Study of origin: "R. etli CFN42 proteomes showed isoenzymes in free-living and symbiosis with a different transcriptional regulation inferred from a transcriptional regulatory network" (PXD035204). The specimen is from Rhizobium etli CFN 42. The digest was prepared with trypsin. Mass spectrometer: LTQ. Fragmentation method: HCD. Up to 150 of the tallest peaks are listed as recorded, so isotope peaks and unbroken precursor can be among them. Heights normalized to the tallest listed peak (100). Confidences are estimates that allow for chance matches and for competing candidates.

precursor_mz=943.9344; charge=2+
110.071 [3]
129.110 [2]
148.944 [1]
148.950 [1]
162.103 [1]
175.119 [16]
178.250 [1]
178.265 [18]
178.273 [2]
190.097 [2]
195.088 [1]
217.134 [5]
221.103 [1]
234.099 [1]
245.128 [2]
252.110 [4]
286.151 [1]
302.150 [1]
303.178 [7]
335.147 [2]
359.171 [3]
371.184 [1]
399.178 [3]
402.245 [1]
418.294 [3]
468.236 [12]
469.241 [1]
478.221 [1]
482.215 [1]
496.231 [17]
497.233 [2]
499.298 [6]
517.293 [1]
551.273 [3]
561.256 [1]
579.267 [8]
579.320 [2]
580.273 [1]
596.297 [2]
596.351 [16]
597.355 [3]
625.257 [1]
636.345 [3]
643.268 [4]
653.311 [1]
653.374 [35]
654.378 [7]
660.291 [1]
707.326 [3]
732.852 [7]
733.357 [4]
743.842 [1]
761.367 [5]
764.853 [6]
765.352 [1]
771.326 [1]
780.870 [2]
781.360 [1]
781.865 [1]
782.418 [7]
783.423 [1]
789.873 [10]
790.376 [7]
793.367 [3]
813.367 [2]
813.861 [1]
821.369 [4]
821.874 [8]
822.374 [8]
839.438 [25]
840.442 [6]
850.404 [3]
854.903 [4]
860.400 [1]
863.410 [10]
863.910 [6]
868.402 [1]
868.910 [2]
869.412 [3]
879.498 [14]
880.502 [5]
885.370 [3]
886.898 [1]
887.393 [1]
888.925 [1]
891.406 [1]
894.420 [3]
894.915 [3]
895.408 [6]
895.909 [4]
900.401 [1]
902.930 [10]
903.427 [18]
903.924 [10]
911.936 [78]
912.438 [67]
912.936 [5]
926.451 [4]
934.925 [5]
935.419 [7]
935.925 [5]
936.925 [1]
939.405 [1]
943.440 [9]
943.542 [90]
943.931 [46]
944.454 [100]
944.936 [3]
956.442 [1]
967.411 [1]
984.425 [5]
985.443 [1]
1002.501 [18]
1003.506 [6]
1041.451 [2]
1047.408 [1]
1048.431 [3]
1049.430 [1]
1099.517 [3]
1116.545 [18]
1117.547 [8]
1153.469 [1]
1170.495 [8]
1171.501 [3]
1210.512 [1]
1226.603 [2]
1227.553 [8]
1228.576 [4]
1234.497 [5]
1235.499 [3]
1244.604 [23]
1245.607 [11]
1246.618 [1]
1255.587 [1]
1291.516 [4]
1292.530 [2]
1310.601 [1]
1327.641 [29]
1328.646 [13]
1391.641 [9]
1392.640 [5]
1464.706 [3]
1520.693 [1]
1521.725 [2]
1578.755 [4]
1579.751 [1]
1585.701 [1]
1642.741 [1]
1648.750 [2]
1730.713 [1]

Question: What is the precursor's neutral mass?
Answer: 1885.854 Da, i.e. (m/z − 1.00728) × 2.

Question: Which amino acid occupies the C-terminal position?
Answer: Arginine, R.

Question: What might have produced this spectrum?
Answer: PFGGHM(+15.99)QNYGEGPPVQR
How sure: 99%

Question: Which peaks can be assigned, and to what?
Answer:
110.071,imm H
175.119,y1
195.088,int. GH
217.134,a2
245.128,b2
252.110,int. GGH
286.151,y2-NH3
302.150,b3
303.178,y2
359.171,b4
399.178,int. FGGH
402.245,y3
468.236,a5
469.241,a5 M+1
478.221,b5-H2O
496.231,b5
497.233,b5 M+1
499.298,y4
579.267,b6-CH4SO
579.320,y5-NH3
580.273,b6-CH4SO M+1
596.351,y5
597.355,y5 M+1
625.257,b6-H2O
636.345,y6-NH3
643.268,b6
653.374,y6
654.378,y6 M+1
707.326,b7-CH4SO
732.852,y13-CH4SO++
733.357,y13-CH4SO++ M+1
761.367,y14-CH4SO++
764.853,y13++
765.352,y13++ M+1
771.326,b7
782.418,y7
783.423,y7 M+1
789.873,y15-CH4SO++
790.376,y15-CH4SO++ M+1
793.367,y14++
813.367,y15-NH3++
821.369,b8-CH4SO
821.874,y15++
822.374,y15++ M+1
839.438,y8
840.442,y8 M+1
863.410,y16-CH4SO++
863.910,y16-CH4SO++ M+1
885.370,b8
886.898,y16-NH3++
887.393,y16-NH3++ M+1
895.408,y16++
895.909,y16++ M+1
911.936,p-CH4SO++
912.438,p-CH4SO++ M+1
912.936,p-CH4SO++ M+2
934.925,p-H2O++
935.419,p-NH3++
935.925,p-NH3++ M+1
943.931,p++
1002.501,y9
1003.506,y9 M+1
1041.451,b10-CH4SO
1048.431,b9
1049.430,b9 M+1
1099.517,y10-NH3
1116.545,y10
1117.547,y10 M+1
1170.495,b11-CH4SO
1171.501,b11-CH4SO M+1
1226.603,y11-H2O
1234.497,b11
1235.499,b11 M+1
1244.604,y11
1245.607,y11 M+1
1246.618,y11 M+2
1291.516,b12
1292.530,b12 M+1
1327.641,y12-CH4SO
1328.646,y12-CH4SO M+1
1391.641,y12
1392.640,y12 M+1
1464.706,y13-CH4SO
1520.693,b15-CH4SO
1521.725,y14-CH4SO
1642.741,y15
1648.750,b16-CH4SO

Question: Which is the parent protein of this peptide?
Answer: Succinate dehydrogenase flavoprotein subunit (sdhA, Q2K3E5), residues 130 to 146.

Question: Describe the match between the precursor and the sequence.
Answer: The computed m/z is 943.9338; the error is therefore +0.7 ppm.

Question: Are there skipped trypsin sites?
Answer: There are none.